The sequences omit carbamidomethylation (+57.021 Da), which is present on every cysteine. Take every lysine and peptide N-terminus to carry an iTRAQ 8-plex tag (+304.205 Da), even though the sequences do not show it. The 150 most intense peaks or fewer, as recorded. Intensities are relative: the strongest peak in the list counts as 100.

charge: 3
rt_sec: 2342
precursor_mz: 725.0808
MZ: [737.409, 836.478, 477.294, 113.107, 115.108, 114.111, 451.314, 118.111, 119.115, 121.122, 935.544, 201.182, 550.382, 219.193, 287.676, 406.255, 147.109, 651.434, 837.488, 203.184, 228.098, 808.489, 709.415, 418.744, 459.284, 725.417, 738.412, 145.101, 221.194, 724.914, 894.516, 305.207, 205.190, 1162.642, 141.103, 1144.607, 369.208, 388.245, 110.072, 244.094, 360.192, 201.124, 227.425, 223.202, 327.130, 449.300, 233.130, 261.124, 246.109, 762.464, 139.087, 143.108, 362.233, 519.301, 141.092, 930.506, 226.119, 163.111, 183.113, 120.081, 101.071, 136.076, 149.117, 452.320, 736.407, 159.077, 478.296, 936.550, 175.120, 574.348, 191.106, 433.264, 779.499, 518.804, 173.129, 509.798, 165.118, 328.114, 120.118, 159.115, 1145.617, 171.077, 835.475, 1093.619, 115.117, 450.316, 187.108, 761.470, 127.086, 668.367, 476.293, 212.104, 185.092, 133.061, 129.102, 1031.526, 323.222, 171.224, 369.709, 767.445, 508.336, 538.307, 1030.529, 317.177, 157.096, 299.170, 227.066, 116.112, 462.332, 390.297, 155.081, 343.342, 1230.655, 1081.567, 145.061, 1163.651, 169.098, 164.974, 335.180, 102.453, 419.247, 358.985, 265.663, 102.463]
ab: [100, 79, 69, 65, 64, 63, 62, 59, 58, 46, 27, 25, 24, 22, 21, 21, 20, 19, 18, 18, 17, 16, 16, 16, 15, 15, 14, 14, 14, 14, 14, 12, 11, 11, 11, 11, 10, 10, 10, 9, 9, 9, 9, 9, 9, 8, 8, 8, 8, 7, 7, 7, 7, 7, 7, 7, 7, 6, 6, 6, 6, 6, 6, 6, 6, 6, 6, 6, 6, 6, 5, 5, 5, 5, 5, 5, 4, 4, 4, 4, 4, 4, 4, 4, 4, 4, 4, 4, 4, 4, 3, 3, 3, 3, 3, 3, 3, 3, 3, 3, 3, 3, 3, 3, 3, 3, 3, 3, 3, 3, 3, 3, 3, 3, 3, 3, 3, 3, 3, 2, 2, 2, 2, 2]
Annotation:
y1+ +K 451.31
y2+ +V 550.38
y3+ +T 651.43
y4+ +Q 779.50
y5+ +D 894.52
b1+ +T 406.26
b2+ +A 477.29
b3+ +P 574.35
b4+ +Y 737.41
b5+ +V 836.48
b6+ +V 935.54
b8+ +TG 1093.62
y4-H2O+ 761.47
y4-NH3+ 762.46
b2-H2O+ 459.28
b9-H2O+ 1162.64
a2+ 449.30
a4+ 709.42
AP-CO internal 141.10
GS internal 145.06
TG internal 159.08
AP internal 169.10
VT-CO internal 173.13
VT-H2O internal 183.11
SV internal 187.11
VT internal 201.12
TGS-H2O internal 228.10
DQ internal 244.09
TGS internal 246.11
PY internal 261.12
PYV internal 360.19
immonium Q 101.07
immonium Y 136.08
reporter 113.11
reporter 114.11
reporter 115.11
reporter 115.12
reporter 116.11
reporter 118.11
reporter 119.12
reporter 120.12
reporter 121.12
y1+ isotope 452.32
b2+ isotope 478.30
b4+ isotope 738.41
b5+ isotope 837.49
b6+ isotope 936.55
b9-H2O+ isotope 1163.65
Call: TAPYVVTGSVDQTVK
Confidence: confident
Chemical formula: C83[13C]14H161N23[15N]2O30; Monoisotopic mass: 2172.2252 Da; Share of listed intensity explained: 66%; Bond coverage: 12 of 14; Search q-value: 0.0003; Source protein: Platelet-activating factor acetylhydrolase IB subunit alpha (PAFAH1B1, A0A452FXN5); Residues: 391-405; Organism: Capra hircus; Observed mass: 2172.221 Da; Order not fixed by the main ion series: T7-G8, S9-V10

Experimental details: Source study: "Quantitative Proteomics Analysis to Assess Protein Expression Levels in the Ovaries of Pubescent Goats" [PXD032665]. The sample analysed here came from Capra hircus. The sample: strain: Anhui white goat; material: ovary; itraq mix: prepubertal and pubertal ovaries. The protease used was trypsin. The data come from Q Exactive HF.